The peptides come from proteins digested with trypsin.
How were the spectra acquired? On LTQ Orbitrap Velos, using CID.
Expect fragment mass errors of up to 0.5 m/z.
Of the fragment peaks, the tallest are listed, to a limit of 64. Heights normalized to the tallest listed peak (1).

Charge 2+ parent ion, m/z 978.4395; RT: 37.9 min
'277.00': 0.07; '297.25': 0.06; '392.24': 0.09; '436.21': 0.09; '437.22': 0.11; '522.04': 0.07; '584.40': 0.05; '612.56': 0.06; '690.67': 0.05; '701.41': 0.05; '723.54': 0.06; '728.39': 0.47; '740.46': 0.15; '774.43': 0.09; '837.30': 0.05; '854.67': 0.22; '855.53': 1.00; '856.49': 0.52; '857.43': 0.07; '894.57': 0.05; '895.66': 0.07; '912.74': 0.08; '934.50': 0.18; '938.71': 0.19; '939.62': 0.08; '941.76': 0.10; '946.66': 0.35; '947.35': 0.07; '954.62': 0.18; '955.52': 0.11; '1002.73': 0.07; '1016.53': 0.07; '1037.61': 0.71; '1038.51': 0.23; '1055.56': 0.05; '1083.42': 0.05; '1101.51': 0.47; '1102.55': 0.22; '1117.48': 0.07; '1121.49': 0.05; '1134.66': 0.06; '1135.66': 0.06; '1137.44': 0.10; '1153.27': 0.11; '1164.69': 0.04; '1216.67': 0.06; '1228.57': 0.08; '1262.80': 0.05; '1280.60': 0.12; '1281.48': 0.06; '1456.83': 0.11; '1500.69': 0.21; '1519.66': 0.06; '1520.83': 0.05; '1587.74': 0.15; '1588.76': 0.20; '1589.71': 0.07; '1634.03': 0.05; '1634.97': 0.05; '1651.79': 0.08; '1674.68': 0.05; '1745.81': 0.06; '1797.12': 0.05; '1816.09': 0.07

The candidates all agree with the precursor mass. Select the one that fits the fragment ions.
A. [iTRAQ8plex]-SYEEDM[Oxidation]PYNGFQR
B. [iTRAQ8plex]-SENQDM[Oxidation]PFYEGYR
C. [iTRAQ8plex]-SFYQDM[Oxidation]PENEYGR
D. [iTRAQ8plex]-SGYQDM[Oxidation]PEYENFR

Candidate D.

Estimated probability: 99%
Ions assigned:
  436.21 y3
  728.39 y5
  954.62 y7
  1101.51 y8
  1216.67 y9
  392.24 b1
  612.56 b3
  740.46 b4
  855.53 b5
  1228.57 b8
  1083.42 y8-H2O
  723.54 b4-NH3
  584.40 a3
  856.49 b5 isotope
  955.52 y7 isotope
  1102.55 y8 isotope